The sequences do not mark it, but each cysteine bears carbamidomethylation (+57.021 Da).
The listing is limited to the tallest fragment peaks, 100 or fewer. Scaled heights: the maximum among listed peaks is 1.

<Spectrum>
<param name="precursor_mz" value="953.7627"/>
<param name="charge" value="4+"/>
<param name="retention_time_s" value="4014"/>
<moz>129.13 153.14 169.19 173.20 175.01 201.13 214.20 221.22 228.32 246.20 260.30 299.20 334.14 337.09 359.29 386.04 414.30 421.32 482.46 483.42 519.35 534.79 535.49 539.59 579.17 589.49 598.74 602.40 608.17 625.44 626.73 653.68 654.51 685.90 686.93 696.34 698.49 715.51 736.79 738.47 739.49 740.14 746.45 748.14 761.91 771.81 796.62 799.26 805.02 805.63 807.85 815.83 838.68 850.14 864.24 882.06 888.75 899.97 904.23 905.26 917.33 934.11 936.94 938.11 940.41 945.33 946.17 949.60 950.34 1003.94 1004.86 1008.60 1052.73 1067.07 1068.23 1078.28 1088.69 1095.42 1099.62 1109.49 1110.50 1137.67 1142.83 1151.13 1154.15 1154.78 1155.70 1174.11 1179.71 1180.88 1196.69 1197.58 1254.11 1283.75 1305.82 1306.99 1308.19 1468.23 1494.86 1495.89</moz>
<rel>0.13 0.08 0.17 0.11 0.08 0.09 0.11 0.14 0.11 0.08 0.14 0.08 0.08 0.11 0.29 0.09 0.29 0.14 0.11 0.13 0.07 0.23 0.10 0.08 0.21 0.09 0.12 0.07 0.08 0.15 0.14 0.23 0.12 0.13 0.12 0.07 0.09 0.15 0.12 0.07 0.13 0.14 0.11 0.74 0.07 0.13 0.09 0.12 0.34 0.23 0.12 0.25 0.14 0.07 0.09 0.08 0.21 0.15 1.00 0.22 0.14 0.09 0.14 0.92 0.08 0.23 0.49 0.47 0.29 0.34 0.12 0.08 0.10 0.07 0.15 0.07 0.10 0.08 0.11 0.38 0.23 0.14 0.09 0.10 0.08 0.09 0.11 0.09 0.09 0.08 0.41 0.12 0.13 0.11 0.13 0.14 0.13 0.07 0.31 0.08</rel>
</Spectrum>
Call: LSPGDKVIAGESVDVKPGNAAPIGSM[+15.9949]PVGTIVHNVELK
Match probability: 98%
Modifications: oxidation on M26 | Molecular formula: C167H279N45O54S | Error: +0.7 ppm | Bonds covered: 8 of 37 | From protein: Large ribosomal subunit protein uL2 (rplB, A9W4Q4) | Measured neutral mass: 3811.022 Da
Peak annotations: 260.30 y(2) | 602.40 y(5) | 739.49 y(6) | 1052.73 y(9) | 1305.82 y(12) | 653.68 y(12)^2 | 904.23 y(17)^2 | 201.13 b(2) | 1154.78 b(12) | 1003.94 b(21)^2 | 1254.11 b(26)^2 | 129.13 y(1)-18 | 337.09 b(4)-18 | 173.20 a(2) | 1109.49 y(10) or y(22)^2 | 949.60 p-18^4

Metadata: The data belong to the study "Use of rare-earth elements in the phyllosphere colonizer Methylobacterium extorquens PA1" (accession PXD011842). The specimen is from Methylorubrum extorquens PA1. Recorded for this sample: strain: PA1; material: bacterial cells. Digestion: trypsin. The peptide ions were fragmented by HCD; the mass spectrometer was Orbitrap Fusion. Fragment m/z values are accurate only to about 0.5.